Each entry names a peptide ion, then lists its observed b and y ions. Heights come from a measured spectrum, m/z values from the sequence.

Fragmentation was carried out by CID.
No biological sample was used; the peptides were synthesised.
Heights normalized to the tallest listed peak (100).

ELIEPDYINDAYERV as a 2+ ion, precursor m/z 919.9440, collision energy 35
BEGIN PEAKS
> 274.187 2 y(2);
> 356.218 4 b(3);
> 403.230 5 y(3);
> 485.261 14 b(4);
> 566.293 12 y(4);
> 637.330 9 y(5);
> 677.817 65 y(11)++;
> 697.340 2 b(6);
> 742.339 20 y(12)++;
> 752.357 7 y(6);
> 798.881 18 y(13)++;
> 855.423 1 y(14)++;
> 860.404 6 b(7);
> 861.404 14 b(14)++;
> 866.400 28 y(7);
> 973.488 7 b(8);
> 979.484 16 y(8);
> 1087.531 2 b(9);
> 1142.548 9 y(9);
> 1202.558 2 b(10);
> 1257.575 3 y(10);
> 1273.595 4 b(11);
> 1354.627 100 y(11);
> 1436.658 2 b(12);
> 1483.670 16 y(12);
> 1565.701 2 b(13);
> 1596.754 1 y(13)
END PEAKS

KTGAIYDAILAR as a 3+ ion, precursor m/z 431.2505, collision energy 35
BEGIN PEAKS
> 175.119 3 y(1);
> 180.124 4 y(3)++;
> 236.666 11 y(4)++;
> 246.156 34 y(2);
> 272.184 7 y(5)++;
> 317.682 4 b(6)++;
> 329.698 7 y(6)++;
> 358.208 4 b(4);
> 359.240 100 y(3);
> 375.195 13 b(7)++;
> 411.229 50 y(7)++;
> 467.256 36 b(9)++;
> 467.771 27 y(8)++;
> 471.293 15 b(5);
> 472.324 39 y(4);
> 523.798 35 b(10)++;
> 543.361 10 y(5);
> 559.316 5 b(11)++;
> 634.356 7 b(6);
> 658.388 7 y(6);
> 749.383 8 b(7);
> 820.420 17 b(8);
> 821.452 7 y(7);
> 933.504 3 b(9);
> 934.536 2 y(8)
END PEAKS

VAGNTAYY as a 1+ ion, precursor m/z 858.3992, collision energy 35
BEGIN PEAKS
> 342.177 12 b(4);
> 345.145 6 y(2);
> 443.225 18 b(5);
> 514.262 71 b(6);
> 517.229 12 y(4);
> 631.272 12 y(5);
> 677.325 100 b(7);
> 688.294 24 y(6)
END PEAKS

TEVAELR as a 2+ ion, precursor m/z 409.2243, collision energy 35
BEGIN PEAKS
> 231.098 55 b(2);
> 288.203 7 y(2);
> 294.179 1 y(5)++;
> 330.166 15 b(3);
> 401.203 4 b(4);
> 417.246 6 y(3);
> 488.283 35 y(4);
> 530.246 3 b(5);
> 587.351 100 y(5)
END PEAKS

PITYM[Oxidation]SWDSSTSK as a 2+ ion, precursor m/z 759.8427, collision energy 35
BEGIN PEAKS
> 234.145 2 y(2);
> 312.192 13 b(3);
> 335.193 4 y(3);
> 422.225 6 y(4);
> 475.255 6 b(4);
> 509.257 33 y(5);
> 522.719 3 y(9)++;
> 604.250 8 y(10)++;
> 622.291 11 b(5);
> 624.284 18 y(6);
> 654.774 11 y(11)++;
> 709.323 6 b(6);
> 711.316 6 y(12)++;
> 810.363 17 y(7);
> 895.402 4 b(7);
> 897.395 55 y(8);
> 1010.429 26 b(8);
> 1044.430 43 y(9);
> 1097.461 4 b(9);
> 1184.493 1 b(10);
> 1207.494 35 y(10);
> 1285.541 2 b(11);
> 1308.541 100 y(11);
> 1372.573 2 b(12);
> 1421.625 4 y(12)
END PEAKS

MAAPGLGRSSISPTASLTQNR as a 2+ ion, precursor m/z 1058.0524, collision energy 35
BEGIN PEAKS
> 417.220 8 y(3);
> 428.196 6 b(5);
> 464.737 27 b(10)++;
> 518.268 14 y(4);
> 521.279 4 b(11)++;
> 537.781 2 y(10)++;
> 541.280 8 b(6);
> 564.795 4 b(12)++;
> 594.323 4 y(11)++;
> 598.302 6 b(7);
> 613.322 6 b(13)++;
> 631.352 16 y(5);
> 663.845 6 b(14)++;
> 681.355 8 y(13)++;
> 699.364 14 b(15)++;
> 718.384 24 y(6);
> 754.403 41 b(8);
> 759.405 8 y(14)++;
> 787.916 12 y(15)++;
> 789.421 22 y(7);
> 799.422 8 b(17)++;
> 841.435 18 b(9);
> 844.458 10 y(16)++;
> 849.946 4 b(18)++;
> 872.969 10 y(17)++;
> 890.469 12 y(8);
> 913.975 27 b(19)++;
> 921.495 75 y(18)++;
> 928.467 22 b(10);
> 957.014 37 y(19)++;
> 970.997 22 b(20)++;
> 987.522 100 y(9);
> 992.532 24 y(20)++;
> 1041.551 78 b(11);
> 1074.554 86 y(10);
> 1128.583 53 b(12);
> 1187.638 31 y(11);
> 1225.636 4 b(13);
> 1274.670 43 y(12);
> 1326.683 16 b(14);
> 1361.702 73 y(13);
> 1397.721 24 b(15);
> 1484.753 10 b(16);
> 1597.837 27 b(17);
> 1698.884 10 b(18);
> 1826.943 14 b(19);
> 1913.020 8 y(19);
> 1940.986 24 b(20)
END PEAKS

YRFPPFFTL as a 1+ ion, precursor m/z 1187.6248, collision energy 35
BEGIN PEAKS
> 467.240 8 b(3);
> 564.293 1 b(4);
> 624.339 7 y(5);
> 721.392 100 y(6);
> 808.414 3 b(6);
> 868.460 15 y(7);
> 955.482 9 b(7);
> 1024.562 5 y(8);
> 1056.530 14 b(8)
END PEAKS

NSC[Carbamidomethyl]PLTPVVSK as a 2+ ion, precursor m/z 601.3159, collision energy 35
BEGIN PEAKS
> 202.082 3 b(2);
> 234.145 3 y(2);
> 333.213 2 y(3);
> 362.113 36 b(3);
> 420.763 5 y(8)++;
> 500.778 57 y(9)++;
> 529.334 17 y(5);
> 544.294 5 y(10)++;
> 572.250 4 b(5);
> 630.382 8 y(6);
> 673.297 7 b(6);
> 743.466 3 y(7);
> 840.519 100 y(8);
> 869.419 1 b(8);
> 968.487 5 b(9);
> 1000.550 8 y(9);
> 1055.519 1 b(10)
END PEAKS